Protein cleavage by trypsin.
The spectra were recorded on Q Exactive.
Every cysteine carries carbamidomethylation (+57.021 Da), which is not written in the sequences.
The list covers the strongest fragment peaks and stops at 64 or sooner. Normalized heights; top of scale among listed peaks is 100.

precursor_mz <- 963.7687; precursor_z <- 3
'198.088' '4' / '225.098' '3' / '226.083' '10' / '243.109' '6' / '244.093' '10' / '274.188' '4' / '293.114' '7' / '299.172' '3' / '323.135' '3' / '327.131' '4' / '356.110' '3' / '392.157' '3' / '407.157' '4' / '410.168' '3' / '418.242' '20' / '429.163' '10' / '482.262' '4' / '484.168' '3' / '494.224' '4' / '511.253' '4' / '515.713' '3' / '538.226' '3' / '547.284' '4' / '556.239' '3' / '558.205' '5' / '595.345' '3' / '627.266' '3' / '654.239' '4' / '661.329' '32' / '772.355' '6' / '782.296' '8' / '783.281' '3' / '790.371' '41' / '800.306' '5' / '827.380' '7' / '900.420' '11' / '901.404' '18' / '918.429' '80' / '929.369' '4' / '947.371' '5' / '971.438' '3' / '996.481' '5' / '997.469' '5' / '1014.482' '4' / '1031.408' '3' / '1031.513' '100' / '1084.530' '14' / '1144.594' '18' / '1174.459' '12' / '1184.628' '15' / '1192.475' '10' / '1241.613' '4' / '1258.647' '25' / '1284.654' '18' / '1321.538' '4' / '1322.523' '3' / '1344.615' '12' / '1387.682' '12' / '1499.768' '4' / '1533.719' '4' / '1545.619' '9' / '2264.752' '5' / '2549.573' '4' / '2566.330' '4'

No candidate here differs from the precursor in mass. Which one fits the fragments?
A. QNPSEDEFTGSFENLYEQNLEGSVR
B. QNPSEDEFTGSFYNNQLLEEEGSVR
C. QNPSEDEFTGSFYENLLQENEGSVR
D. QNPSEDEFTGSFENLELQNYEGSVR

Best fit: C
Per candidate, the matched b and y ions number 9 for A, 9 for B, 15 for C and 8 for D.

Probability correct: 99%
Identified fragments: y2 +VR (274.188), y4 +GS (418.242), y5 +E (547.284), y6 +N (661.329), y7 +E (790.371), y8 +Q (918.429), y9 +L (1031.513), y10 +L (1144.594), y11 +N (1258.647), y12 +E (1387.682), b2 +QN (243.109), b5 +PSE (556.239), b7 +DE (800.306), b8 +F (947.371), b11 +TGS (1192.475), y7-H2O (772.355), y8-H2O (900.420), y8-NH3 (901.404), y9-NH3 (1014.482), y11-NH3 (1241.613), y13-NH3 (1533.719), b2-H2O (225.098), b2-NH3 (226.083), b3-NH3 (323.135), b4-NH3 (410.168), b5-H2O (538.226), b6-NH3 (654.239), b7-H2O (782.296), b7-NH3 (783.281), b8-H2O (929.369), b11-H2O (1174.459), b12-H2O (1321.538), b12-NH3 (1322.523), int EN (244.093), int YE (293.114), int YEN (407.157), int PSED (429.163), int PSEDE (558.205)
Likely co-fragmented peptide: IANETISLSECILAYTK [z=2] - b3 (299.172), y4 (482.262), y5 (595.345), y9 (1084.530), y11 (1284.654)